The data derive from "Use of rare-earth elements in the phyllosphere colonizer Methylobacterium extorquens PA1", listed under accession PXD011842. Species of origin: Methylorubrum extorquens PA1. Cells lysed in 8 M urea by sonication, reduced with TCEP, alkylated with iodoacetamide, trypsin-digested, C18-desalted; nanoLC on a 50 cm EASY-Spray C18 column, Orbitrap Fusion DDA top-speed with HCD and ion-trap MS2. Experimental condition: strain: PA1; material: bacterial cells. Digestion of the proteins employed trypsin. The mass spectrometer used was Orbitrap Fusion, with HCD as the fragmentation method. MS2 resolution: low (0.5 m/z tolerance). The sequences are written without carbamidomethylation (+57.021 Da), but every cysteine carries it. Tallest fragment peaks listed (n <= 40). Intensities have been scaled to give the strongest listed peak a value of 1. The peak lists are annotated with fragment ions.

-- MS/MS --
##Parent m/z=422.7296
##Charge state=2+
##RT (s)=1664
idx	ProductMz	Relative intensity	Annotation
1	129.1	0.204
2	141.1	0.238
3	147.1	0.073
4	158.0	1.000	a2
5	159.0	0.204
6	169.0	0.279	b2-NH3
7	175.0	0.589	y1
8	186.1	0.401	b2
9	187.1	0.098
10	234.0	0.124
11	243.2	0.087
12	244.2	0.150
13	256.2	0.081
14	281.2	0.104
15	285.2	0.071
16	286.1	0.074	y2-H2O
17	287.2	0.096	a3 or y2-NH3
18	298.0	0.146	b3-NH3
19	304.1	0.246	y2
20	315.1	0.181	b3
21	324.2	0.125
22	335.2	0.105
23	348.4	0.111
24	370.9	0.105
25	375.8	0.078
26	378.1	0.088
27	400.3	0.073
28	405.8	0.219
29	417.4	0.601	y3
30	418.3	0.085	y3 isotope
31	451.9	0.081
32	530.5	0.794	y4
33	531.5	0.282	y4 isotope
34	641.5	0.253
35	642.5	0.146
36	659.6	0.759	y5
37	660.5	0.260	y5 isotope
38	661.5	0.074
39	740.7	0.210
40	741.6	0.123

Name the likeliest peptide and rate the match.
1) NAELLER - 99%

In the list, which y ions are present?
y1, y2, y3, y4 and y5.

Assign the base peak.
m/z 158.0 is a2: the first 2 residues (NA), charge 1+, minus CO.